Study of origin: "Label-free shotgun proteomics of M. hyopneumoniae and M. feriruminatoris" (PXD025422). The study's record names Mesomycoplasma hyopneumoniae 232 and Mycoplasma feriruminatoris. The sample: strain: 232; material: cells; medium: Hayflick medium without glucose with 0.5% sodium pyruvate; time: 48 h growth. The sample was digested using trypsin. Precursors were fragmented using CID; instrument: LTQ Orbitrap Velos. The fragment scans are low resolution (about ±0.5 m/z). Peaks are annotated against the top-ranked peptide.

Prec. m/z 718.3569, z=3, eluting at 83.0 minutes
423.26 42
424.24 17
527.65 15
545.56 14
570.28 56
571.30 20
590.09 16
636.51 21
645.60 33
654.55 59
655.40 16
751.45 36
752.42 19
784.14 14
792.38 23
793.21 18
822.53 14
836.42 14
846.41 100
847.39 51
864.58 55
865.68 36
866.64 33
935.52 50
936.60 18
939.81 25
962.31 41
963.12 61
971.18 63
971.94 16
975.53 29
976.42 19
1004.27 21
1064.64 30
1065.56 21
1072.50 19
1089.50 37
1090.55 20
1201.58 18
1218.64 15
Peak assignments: [(423.26, "y3"), (570.28, "y4"), (846.41, "y6"), (975.53, "y7"), (1089.50, "y8"), (545.56, "y8(2+)"), (1218.64, "y9"), (645.60, "y10(2+)"), (971.18, "y16(2+)"), (864.58, "b8"), (935.52, "b9"), (1064.64, "b10"), (590.09, "b11(2+)"), (654.55, "b12(2+)"), (792.38, "b14(2+)"), (939.81, "b16(2+)"), (1004.27, "b17(2+)"), (1072.50, "y8-17"), (1201.58, "y9-17"), (636.51, "y10-18(2+)"), (751.45, "b7 or y12(2+)"), (424.24, "y3+i"), (571.30, "y4+i"), (847.39, "y6+i"), (865.68, "b8+i"), (936.60, "b9+i"), (976.42, "y7+i"), (1065.56, "b10+i"), (1090.55, "y8+i")]
Top hit: VISNHTVLAENEEFFFEK
Match confidence: 99%
PTMs: none; Theoretical neutral mass: 2152.0477 Da; Precursor mass error: +0.6 ppm; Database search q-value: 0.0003; Source protein: Dihydrolipoamide dehydrogenase (pdhD, Q5ZZX0); Residues: 114-131; Protein's organism: Mesomycoplasma hyopneumoniae; Residues whose order the peaks leave open: V1-I2, S3-L8, E13-F14